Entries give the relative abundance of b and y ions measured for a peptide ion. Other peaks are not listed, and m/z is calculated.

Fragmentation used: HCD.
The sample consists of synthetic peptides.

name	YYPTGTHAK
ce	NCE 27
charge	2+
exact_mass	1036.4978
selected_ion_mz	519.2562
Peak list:
peak_mz 147.113 ab 6 ann y1
peak_mz 218.150 ab 1 ann y2
peak_mz 327.134 ab 15 ann b2
peak_mz 356.193 ab 91 ann y7(2+)
peak_mz 437.725 ab 5 ann y8(2+)
peak_mz 513.278 ab 5 ann y5
peak_mz 614.326 ab 8 ann y6
peak_mz 711.378 ab 100 ann y7
peak_mz 874.442 ab 1 ann y8

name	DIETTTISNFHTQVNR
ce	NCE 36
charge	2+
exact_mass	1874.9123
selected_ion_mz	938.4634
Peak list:
peak_mz 175.119 ab 10 ann y1
peak_mz 229.118 ab 44 ann b2
peak_mz 289.162 ab 14 ann y2
peak_mz 358.161 ab 28 ann b3
peak_mz 388.230 ab 9 ann y3
peak_mz 459.209 ab 15 ann b4
peak_mz 516.289 ab 17 ann y4
peak_mz 551.773 ab 8 ann y9(2+)
peak_mz 608.315 ab 5 ann y10(2+)
peak_mz 617.337 ab 30 ann y5
peak_mz 658.839 ab 2 ann y11(2+)
peak_mz 709.363 ab 2 ann y12(2+)
peak_mz 754.395 ab 35 ann y6
peak_mz 759.887 ab 2 ann y13(2+)
peak_mz 901.464 ab 23 ann y7
peak_mz 1015.507 ab 28 ann y8
peak_mz 1102.539 ab 100 ann y9
peak_mz 1215.623 ab 30 ann y10
peak_mz 1316.671 ab 31 ann y11
peak_mz 1417.718 ab 16 ann y12
peak_mz 1518.766 ab 9 ann y13

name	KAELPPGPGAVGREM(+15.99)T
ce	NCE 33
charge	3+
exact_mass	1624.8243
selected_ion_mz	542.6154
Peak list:
peak_mz 120.066 ab 7 ann y1
peak_mz 200.139 ab 6 ann b2
peak_mz 267.101 ab 2 ann y2
peak_mz 270.163 ab 5 ann b5(2+)
peak_mz 318.689 ab 3 ann b6(2+)
peak_mz 329.182 ab 4 ann b3
peak_mz 347.200 ab 6 ann b7(2+)
peak_mz 354.671 ab 8 ann y6(2+)
peak_mz 395.727 ab 4 ann b8(2+)
peak_mz 424.237 ab 18 ann b9(2+)
peak_mz 442.266 ab 68 ann b4
peak_mz 459.756 ab 10 ann b10(2+)
peak_mz 467.227 ab 50 ann y9(2+)
peak_mz 509.290 ab 2 ann b11(2+)
peak_mz 539.319 ab 32 ann b5
peak_mz 544.264 ab 10 ann y11(2+)
peak_mz 552.245 ab 2 ann y4
peak_mz 592.790 ab 40 ann y12(2+)
peak_mz 609.266 ab 93 ann y5
peak_mz 636.372 ab 2 ann b6
peak_mz 693.393 ab 100 ann b7
peak_mz 708.334 ab 50 ann y6
peak_mz 713.853 ab 4 ann y14(2+)
peak_mz 749.372 ab 4 ann y15(2+)
peak_mz 753.890 ab 2 ann b15(2+)
peak_mz 779.372 ab 24 ann y7
peak_mz 836.393 ab 56 ann y8
peak_mz 847.467 ab 19 ann b9
peak_mz 918.504 ab 21 ann b10
peak_mz 933.446 ab 13 ann y9
peak_mz 990.467 ab 18 ann y10
peak_mz 1087.520 ab 4 ann y11

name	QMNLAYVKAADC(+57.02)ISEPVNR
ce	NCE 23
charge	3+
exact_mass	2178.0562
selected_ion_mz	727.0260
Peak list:
peak_mz 175.119 ab 2 ann y1
peak_mz 243.145 ab 7 ann y4(2+)
peak_mz 260.106 ab 23 ann b2
peak_mz 289.162 ab 2 ann y2
peak_mz 351.182 ab 5 ann y6(2+)
peak_mz 374.149 ab 10 ann b3
peak_mz 407.725 ab 2 ann y7(2+)
peak_mz 485.283 ab 61 ann y4
peak_mz 487.233 ab 11 ann b4
peak_mz 487.740 ab 7 ann y8(2+)
peak_mz 545.253 ab 4 ann y9(2+)
peak_mz 558.270 ab 8 ann b5
peak_mz 603.303 ab 9 ann b11(2+)
peak_mz 614.326 ab 20 ann y5
peak_mz 616.290 ab 2 ann y11(2+)
peak_mz 680.338 ab 24 ann y12(2+)
peak_mz 683.318 ab 5 ann b12(2+)
peak_mz 701.358 ab 100 ann y6
peak_mz 729.872 ab 32 ann y13(2+)
peak_mz 739.860 ab 5 ann b13(2+)
peak_mz 811.404 ab 68 ann y14(2+)
peak_mz 814.442 ab 16 ann y7
peak_mz 820.402 ab 6 ann b7
peak_mz 846.922 ab 91 ann y15(2+)
peak_mz 903.464 ab 20 ann y16(2+)
peak_mz 960.486 ab 69 ann y17(2+)
peak_mz 974.472 ab 19 ann y8
peak_mz 1026.006 ab 8 ann y18(2+)
peak_mz 1089.499 ab 8 ann y9
peak_mz 1160.536 ab 5 ann y10
peak_mz 1231.574 ab 5 ann y11

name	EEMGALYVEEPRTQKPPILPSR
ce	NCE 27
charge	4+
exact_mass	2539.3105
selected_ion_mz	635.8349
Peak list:
peak_mz 175.119 ab 12 ann y1
peak_mz 259.092 ab 31 ann b2
peak_mz 390.242 ab 54 ann y7(2+)
peak_mz 549.977 ab 17 ann y14(3+)
peak_mz 583.000 ab 54 ann y15(3+)
peak_mz 637.355 ab 100 ann y16(3+)
peak_mz 675.049 ab 55 ann y17(3+)
peak_mz 682.425 ab 23 ann y6
peak_mz 695.420 ab 31 ann y12(2+)
peak_mz 698.728 ab 12 ann y18(3+)
peak_mz 717.736 ab 36 ann y19(3+)
peak_mz 759.941 ab 17 ann y13(2+)
peak_mz 761.416 ab 14 ann y20(3+)
peak_mz 779.477 ab 29 ann y7
peak_mz 824.462 ab 71 ann y14(2+)
peak_mz 873.997 ab 52 ann y15(2+)
peak_mz 955.528 ab 38 ann y16(2+)

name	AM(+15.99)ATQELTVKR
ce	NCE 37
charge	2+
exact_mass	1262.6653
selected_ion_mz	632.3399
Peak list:
peak_mz 175.119 ab 56 ann y1
peak_mz 219.080 ab 74 ann b2
peak_mz 290.117 ab 22 ann b3
peak_mz 303.214 ab 16 ann y2
peak_mz 391.165 ab 4 ann b4
peak_mz 402.282 ab 13 ann y3
peak_mz 437.261 ab 2 ann y7(2+)
peak_mz 487.785 ab 8 ann y8(2+)
peak_mz 503.330 ab 39 ann y4
peak_mz 519.223 ab 3 ann b5
peak_mz 523.304 ab 7 ann y9(2+)
peak_mz 596.821 ab 2 ann y10(2+)
peak_mz 616.414 ab 50 ann y5
peak_mz 745.457 ab 61 ann y6
peak_mz 873.515 ab 65 ann y7
peak_mz 974.563 ab 67 ann y8
peak_mz 1045.600 ab 100 ann y9

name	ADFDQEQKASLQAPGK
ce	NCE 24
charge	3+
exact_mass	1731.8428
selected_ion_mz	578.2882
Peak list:
peak_mz 147.113 ab 1 ann y1
peak_mz 187.071 ab 23 ann b2
peak_mz 204.134 ab 1 ann y2
peak_mz 250.645 ab 1 ann y5(2+)
peak_mz 301.187 ab 15 ann y3
peak_mz 307.187 ab 2 ann y6(2+)
peak_mz 334.140 ab 4 ann b3
peak_mz 350.703 ab 1 ann y7(2+)
peak_mz 372.224 ab 9 ann y4
peak_mz 449.167 ab 4 ann b4
peak_mz 450.269 ab 8 ann y9(2+)
peak_mz 481.714 ab 4 ann b8(2+)
peak_mz 500.283 ab 10 ann y5
peak_mz 514.298 ab 5 ann y10(2+)
peak_mz 517.233 ab 4 ann b9(2+)
peak_mz 560.749 ab 4 ann b10(2+)
peak_mz 577.225 ab 3 ann b5
peak_mz 578.820 ab 12 ann y11(2+)
peak_mz 613.367 ab 9 ann y6
peak_mz 617.291 ab 1 ann b11(2+)
peak_mz 642.849 ab 19 ann y12(2+)
peak_mz 681.320 ab 2 ann b12(2+)
peak_mz 700.362 ab 55 ann y13(2+)
peak_mz 706.268 ab 2 ann b6
peak_mz 716.839 ab 1 ann b13(2+)
peak_mz 771.436 ab 6 ann y8
peak_mz 773.897 ab 100 ann y14(2+)
peak_mz 831.410 ab 28 ann y15(2+)
peak_mz 834.326 ab 3 ann b7
peak_mz 899.531 ab 1 ann y9
peak_mz 962.421 ab 1 ann b8
peak_mz 1027.589 ab 1 ann y10
peak_mz 1033.458 ab 1 ann b9
peak_mz 1120.491 ab 1 ann b10
peak_mz 1156.632 ab 1 ann y11
peak_mz 1233.575 ab 1 ann b11
peak_mz 1361.633 ab 1 ann b12

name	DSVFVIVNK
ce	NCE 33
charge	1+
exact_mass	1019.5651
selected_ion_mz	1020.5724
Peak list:
peak_mz 147.113 ab 5 ann y1
peak_mz 203.066 ab 4 ann b2
peak_mz 261.156 ab 31 ann y2
peak_mz 302.135 ab 70 ann b3
peak_mz 360.224 ab 39 ann y3
peak_mz 449.203 ab 100 ann b4
peak_mz 473.308 ab 27 ann y4
peak_mz 548.271 ab 70 ann b5
peak_mz 572.377 ab 8 ann y5
peak_mz 661.356 ab 16 ann b6
peak_mz 719.445 ab 5 ann y6
peak_mz 760.424 ab 2 ann b7
peak_mz 818.513 ab 1 ann y7
peak_mz 905.545 ab 1 ann y8

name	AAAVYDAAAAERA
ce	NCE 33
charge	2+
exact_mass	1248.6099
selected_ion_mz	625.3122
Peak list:
peak_mz 143.081 ab 34 ann b2
peak_mz 214.119 ab 100 ann b3
peak_mz 246.156 ab 7 ann y2
peak_mz 313.187 ab 19 ann b4
peak_mz 330.177 ab 1 ann y7(2+)
peak_mz 375.199 ab 5 ann y3
peak_mz 446.236 ab 13 ann y4
peak_mz 469.222 ab 1 ann y9(2+)
peak_mz 476.250 ab 1 ann b5
peak_mz 517.273 ab 21 ann y5
peak_mz 518.757 ab 1 ann y10(2+)
peak_mz 588.310 ab 24 ann y6
peak_mz 591.277 ab 2 ann b6
peak_mz 659.347 ab 36 ann y7
peak_mz 662.314 ab 1 ann b7
peak_mz 733.352 ab 1 ann b8
peak_mz 774.374 ab 40 ann y8
peak_mz 937.437 ab 76 ann y9
peak_mz 1036.506 ab 12 ann y10
peak_mz 1107.543 ab 6 ann y11
peak_mz 1178.580 ab 1 ann y12

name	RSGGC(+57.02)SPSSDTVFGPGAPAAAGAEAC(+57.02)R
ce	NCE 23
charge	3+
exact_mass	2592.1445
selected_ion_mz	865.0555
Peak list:
peak_mz 406.187 ab 2 ann y3
peak_mz 487.230 ab 29 ann y10(2+)
peak_mz 535.229 ab 2 ann y4
peak_mz 546.722 ab 9 ann b11(2+)
peak_mz 596.257 ab 4 ann b12(2+)
peak_mz 599.785 ab 39 ann y13(2+)
peak_mz 605.246 ab 4 ann b6
peak_mz 628.296 ab 25 ann y14(2+)
peak_mz 663.288 ab 9 ann y6
peak_mz 669.791 ab 5 ann b13(2+)
peak_mz 698.302 ab 13 ann b14(2+)
peak_mz 701.830 ab 13 ann y15(2+)
peak_mz 734.325 ab 9 ann y7
peak_mz 775.339 ab 13 ann b16(2+)
peak_mz 805.362 ab 7 ann y8
peak_mz 810.857 ab 30 ann b17(2+)
peak_mz 859.384 ab 36 ann b18(2+)
peak_mz 859.402 ab 36 ann y18(2+)
peak_mz 876.363 ab 4 ann b9
peak_mz 930.421 ab 6 ann b20(2+)
peak_mz 965.939 ab 3 ann b21(2+)
peak_mz 973.452 ab 100 ann y10
peak_mz 1092.438 ab 5 ann b11
peak_mz 1101.511 ab 4 ann y12
peak_mz 1191.506 ab 20 ann b12
peak_mz 1198.563 ab 14 ann y13
peak_mz 1255.585 ab 11 ann y14
peak_mz 1338.574 ab 15 ann b13
peak_mz 1395.596 ab 20 ann b14
peak_mz 1402.653 ab 7 ann y15
peak_mz 1620.707 ab 8 ann b17

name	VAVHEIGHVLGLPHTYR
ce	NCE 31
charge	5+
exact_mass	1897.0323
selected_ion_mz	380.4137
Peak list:
peak_mz 171.113 ab 12 ann b2
peak_mz 175.119 ab 16 ann y1
peak_mz 225.119 ab 1 ann y5(3+)
peak_mz 270.181 ab 14 ann b3
peak_mz 288.648 ab 20 ann y4(2+)
peak_mz 337.174 ab 100 ann y5(2+)
peak_mz 338.182 ab 17 ann y2
peak_mz 352.538 ab 1 ann y9(3+)
peak_mz 393.716 ab 10 ann y6(2+)
peak_mz 398.224 ab 6 ann y10(3+)
peak_mz 407.240 ab 5 ann b4
peak_mz 417.232 ab 6 ann y11(3+)
peak_mz 422.227 ab 59 ann y7(2+)
peak_mz 439.230 ab 59 ann y3
peak_mz 454.926 ab 1 ann y12(3+)
peak_mz 471.761 ab 5 ann b9(2+)
peak_mz 478.769 ab 28 ann y8(2+)
peak_mz 497.940 ab 3 ann y13(3+)
peak_mz 528.303 ab 8 ann y9(2+)
peak_mz 536.283 ab 6 ann b5
peak_mz 543.627 ab 7 ann y14(3+)
peak_mz 556.814 ab 1 ann b11(2+)
peak_mz 576.289 ab 32 ann y4
peak_mz 596.833 ab 1 ann y10(2+)
peak_mz 625.344 ab 2 ann y11(2+)
peak_mz 673.342 ab 89 ann y5
peak_mz 681.886 ab 1 ann y12(2+)
peak_mz 706.388 ab 5 ann b7
peak_mz 786.426 ab 5 ann y6
peak_mz 843.447 ab 34 ann y7
peak_mz 956.531 ab 19 ann y8
peak_mz 1055.600 ab 4 ann y9

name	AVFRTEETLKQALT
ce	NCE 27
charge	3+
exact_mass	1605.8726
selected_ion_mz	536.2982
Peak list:
peak_mz 120.066 ab 100 ann y1
peak_mz 171.113 ab 26 ann b2
peak_mz 233.150 ab 7 ann y2
peak_mz 237.645 ab 1 ann b4(2+)
peak_mz 318.181 ab 1 ann b3
peak_mz 337.216 ab 1 ann y6(2+)
peak_mz 352.690 ab 2 ann b6(2+)
peak_mz 387.740 ab 1 ann y7(2+)
peak_mz 417.211 ab 3 ann b7(2+)
peak_mz 432.245 ab 1 ann y4
peak_mz 452.261 ab 1 ann y8(2+)
peak_mz 467.735 ab 3 ann b8(2+)
peak_mz 474.282 ab 4 ann b4
peak_mz 560.340 ab 8 ann y5
peak_mz 567.306 ab 3 ann y10(2+)
peak_mz 575.330 ab 2 ann b5
peak_mz 588.325 ab 3 ann b10(2+)
peak_mz 645.357 ab 13 ann y11(2+)
peak_mz 652.354 ab 19 ann b11(2+)
peak_mz 673.424 ab 4 ann y6
peak_mz 687.872 ab 77 ann b12(2+)
peak_mz 704.373 ab 9 ann b6
peak_mz 718.891 ab 41 ann y12(2+)
peak_mz 744.414 ab 16 ann b13(2+)
peak_mz 768.425 ab 2 ann y13(2+)
peak_mz 774.472 ab 2 ann y7
peak_mz 833.415 ab 12 ann b7
peak_mz 903.515 ab 1 ann y8
peak_mz 934.463 ab 9 ann b8
peak_mz 1047.547 ab 31 ann b9
peak_mz 1133.605 ab 1 ann y10
peak_mz 1175.642 ab 5 ann b10
peak_mz 1303.700 ab 1 ann b11